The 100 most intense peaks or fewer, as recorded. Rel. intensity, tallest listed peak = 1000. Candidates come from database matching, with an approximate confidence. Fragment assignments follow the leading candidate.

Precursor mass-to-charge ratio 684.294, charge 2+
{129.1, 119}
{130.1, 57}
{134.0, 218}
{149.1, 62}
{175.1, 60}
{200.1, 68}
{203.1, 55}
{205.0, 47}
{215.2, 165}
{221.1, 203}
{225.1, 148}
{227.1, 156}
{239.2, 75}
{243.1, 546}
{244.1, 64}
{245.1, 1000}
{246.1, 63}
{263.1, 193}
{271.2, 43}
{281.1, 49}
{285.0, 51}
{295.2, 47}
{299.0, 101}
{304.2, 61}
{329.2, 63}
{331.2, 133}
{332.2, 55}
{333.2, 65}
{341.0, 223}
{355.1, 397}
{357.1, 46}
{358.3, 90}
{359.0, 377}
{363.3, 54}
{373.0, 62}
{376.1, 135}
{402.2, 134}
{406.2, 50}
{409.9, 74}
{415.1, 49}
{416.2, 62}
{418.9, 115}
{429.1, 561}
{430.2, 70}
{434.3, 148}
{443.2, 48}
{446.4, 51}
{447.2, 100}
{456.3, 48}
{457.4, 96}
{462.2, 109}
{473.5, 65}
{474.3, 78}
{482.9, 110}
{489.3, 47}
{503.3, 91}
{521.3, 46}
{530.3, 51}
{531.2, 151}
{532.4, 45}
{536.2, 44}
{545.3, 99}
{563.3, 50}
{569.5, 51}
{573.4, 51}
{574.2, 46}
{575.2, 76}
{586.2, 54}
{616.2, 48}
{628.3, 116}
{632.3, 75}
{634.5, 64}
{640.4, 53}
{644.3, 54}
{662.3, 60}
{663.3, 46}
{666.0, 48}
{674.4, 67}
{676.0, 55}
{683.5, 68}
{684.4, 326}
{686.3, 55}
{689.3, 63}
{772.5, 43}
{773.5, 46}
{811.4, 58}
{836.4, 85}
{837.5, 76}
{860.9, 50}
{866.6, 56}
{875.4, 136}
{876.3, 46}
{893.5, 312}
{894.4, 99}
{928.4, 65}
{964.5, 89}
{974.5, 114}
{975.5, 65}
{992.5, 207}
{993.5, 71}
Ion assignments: [(134.0, "y(1)"), (263.1, "y(2)"), (376.1, "y(3)"), (203.1, "b(2)"), (331.2, "b(3)"), (402.2, "b(4)"), (531.2, "b(5)"), (632.3, "b(6)"), (689.3, "b(7)"), (836.4, "b(8)"), (893.5, "b(9)"), (992.5, "b(10)"), (245.1, "y(2)-18"), (358.3, "y(3)-18"), (875.4, "b(9)-18"), (175.1, "a(2)"), (503.3, "a(5)"), (964.5, "a(10)"), (894.4, "b(9) 13C"), (993.5, "b(10) 13C")]
Candidate peptides:
1) MAQAETGM[Oxidation]GVIED, 99%
Chemical formula: C54H90N14O23S2
Calculated monoisotopic mass: 1366.5745 Da
Share of listed intensity explained: 31%
Backbone bonds with an ion: 11 of 12
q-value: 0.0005
Source protein: Aldehyde-alcohol dehydrogenase (Ccel_3198, B8I0G2)
Location: 57-69
Protein's organism: Ruminiclostridium cellulolyticum
Precursor neutral mass: 1366.573 Da
Specificity: one end was not made by the enzyme
Order not fixed by the main ion series: M1-A2

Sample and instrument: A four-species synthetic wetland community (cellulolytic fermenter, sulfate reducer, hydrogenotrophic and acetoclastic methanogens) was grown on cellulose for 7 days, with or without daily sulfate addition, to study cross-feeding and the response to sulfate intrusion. Recorded for this sample: organism: Ruminiclostridium cellulolyticum + Desulfovibrio vulgaris + Methanospirillum hungatei + Methanosaeta concilii; strain: H10 + Hildenborough + JF-1 + GP6; material: cells (quad-culture cell pellet); medium: modified VM medium with 10 g/L cellulose. Peptides were produced with trypsin as the protease. Instrument: LTQ Orbitrap Elite; fragmentation: HCD. Low-resolution MS/MS; allow 0.5 m/z on fragment masses.